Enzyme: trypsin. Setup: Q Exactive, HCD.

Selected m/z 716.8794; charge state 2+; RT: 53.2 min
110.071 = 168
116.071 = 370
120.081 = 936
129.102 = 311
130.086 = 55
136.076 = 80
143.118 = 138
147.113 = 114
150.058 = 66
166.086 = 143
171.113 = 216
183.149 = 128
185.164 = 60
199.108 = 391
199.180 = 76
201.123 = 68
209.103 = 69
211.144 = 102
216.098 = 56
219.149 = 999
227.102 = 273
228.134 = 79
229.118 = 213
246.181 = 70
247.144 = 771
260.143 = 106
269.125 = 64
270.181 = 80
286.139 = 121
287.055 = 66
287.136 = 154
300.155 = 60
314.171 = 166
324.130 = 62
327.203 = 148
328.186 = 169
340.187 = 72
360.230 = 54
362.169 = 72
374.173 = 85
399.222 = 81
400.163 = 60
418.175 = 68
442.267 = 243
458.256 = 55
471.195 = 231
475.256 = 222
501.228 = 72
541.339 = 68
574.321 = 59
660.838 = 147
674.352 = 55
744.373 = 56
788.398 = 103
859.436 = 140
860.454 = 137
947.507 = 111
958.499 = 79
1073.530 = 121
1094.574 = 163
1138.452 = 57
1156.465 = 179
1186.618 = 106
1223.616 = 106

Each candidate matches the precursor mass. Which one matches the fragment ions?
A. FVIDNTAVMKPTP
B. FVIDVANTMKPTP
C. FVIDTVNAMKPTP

Answer: B (FVIDVANTMKPTP).

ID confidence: 0.99
Peaks accounted for:
y1	116.071
imm. F	120.081
VA-CO internal	143.118
VA internal	171.113
y2-H2O	199.108
ID-CO internal	201.123
NT internal	216.098
a2	219.149
ID internal	229.118
b2	247.144
MK internal	260.143
ANT-H2O internal	269.125
DVA internal	286.139
ANT internal	287.136
y3	314.171
KPT internal	327.203
VID internal	328.186
b3	360.230
IDVA internal	399.222
ANTM internal	418.175
y4	442.267
b4	475.256
b5	574.321
y6	674.352
y7	788.398
y8	859.436
b8	860.454
y9	958.499
y10	1073.530
y11	1186.618
Likely co-fragmented peptide: LPEFSETEAALVK (2+, m/z 717.38): y1 147.113, b2 211.144, y2 246.181, b3 340.187, y9 947.507, y10 1094.574, y11 1223.616